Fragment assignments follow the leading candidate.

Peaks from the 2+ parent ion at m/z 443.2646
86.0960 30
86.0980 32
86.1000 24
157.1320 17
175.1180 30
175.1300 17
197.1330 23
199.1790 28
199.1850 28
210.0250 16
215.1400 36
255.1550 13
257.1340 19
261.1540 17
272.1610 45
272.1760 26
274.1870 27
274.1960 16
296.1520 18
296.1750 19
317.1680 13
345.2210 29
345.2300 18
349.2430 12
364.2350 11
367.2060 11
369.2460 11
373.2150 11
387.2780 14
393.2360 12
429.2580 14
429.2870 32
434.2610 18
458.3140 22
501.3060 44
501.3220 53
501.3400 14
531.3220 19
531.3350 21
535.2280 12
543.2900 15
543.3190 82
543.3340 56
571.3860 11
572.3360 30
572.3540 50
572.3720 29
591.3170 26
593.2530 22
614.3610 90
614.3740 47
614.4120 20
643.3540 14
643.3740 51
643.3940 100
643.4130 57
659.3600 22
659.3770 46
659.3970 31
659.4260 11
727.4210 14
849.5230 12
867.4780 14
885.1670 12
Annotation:
ion	m/z
imm. L/I	86.0960
y1	175.1180
b3	272.1610
y2	272.1760
y3	373.2150
parent-H2O++	434.2610
y5	543.3190
b7	614.3610
Call: SALAGITPR
Assignment confidence: fairly high
Alternatives: n/a
Modifications: none; Formula: C38H68N12O12; Precursor mass error: +7.5 ppm; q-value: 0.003

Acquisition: This sample is of Streptomyces globisporus origin. Sample conditions: material: mycelium; setting: rhizosphere isolate of wild medicinal plants; medium: ISP-4 broth; time: 3 days growth; extract: intracellular proteins, tryptic digest. The peptides result from digestion with trypsin. Source instrument: TripleTOF 5600.